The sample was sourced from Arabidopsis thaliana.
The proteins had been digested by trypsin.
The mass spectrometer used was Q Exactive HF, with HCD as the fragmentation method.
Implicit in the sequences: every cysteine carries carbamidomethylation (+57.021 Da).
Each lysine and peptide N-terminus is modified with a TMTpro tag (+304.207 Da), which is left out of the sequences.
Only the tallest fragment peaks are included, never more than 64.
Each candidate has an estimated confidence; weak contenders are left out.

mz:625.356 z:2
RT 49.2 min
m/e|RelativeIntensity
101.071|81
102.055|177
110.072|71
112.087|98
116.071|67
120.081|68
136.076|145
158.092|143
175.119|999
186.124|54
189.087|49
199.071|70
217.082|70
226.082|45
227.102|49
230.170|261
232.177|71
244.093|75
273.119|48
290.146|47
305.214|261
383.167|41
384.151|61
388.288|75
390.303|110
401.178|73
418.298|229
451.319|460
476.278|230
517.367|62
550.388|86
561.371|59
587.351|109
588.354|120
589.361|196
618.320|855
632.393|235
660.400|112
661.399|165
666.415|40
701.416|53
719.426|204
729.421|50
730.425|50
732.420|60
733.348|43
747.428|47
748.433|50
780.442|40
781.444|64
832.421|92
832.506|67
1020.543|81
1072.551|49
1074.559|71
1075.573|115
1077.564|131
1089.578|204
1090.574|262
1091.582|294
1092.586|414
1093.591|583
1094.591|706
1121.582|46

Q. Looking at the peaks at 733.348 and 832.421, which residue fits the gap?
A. The residue mass of valine (V) is 99.068, which matches the gap of 99.073.

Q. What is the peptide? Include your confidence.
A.
#1 IVDSIQDR 0.99

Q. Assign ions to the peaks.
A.
- y1, 175.119
- y5, 618.320
- tag ion, 305.214
- b3, 632.393
- b1, 418.298
- b4, 719.426
- y1-NH3, 158.092
- a1, 390.303
- immonium R-NH3, 112.087
- y7, 832.421
- immonium Q, 101.071
- y3-NH3, 401.178
- b5, 832.506
- b2, 517.367
- b4-H2O, 701.416
- y2-NH3, 273.119
- y2, 290.146
- y6, 733.348

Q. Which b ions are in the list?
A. b1, b2, b3, b4 and b5.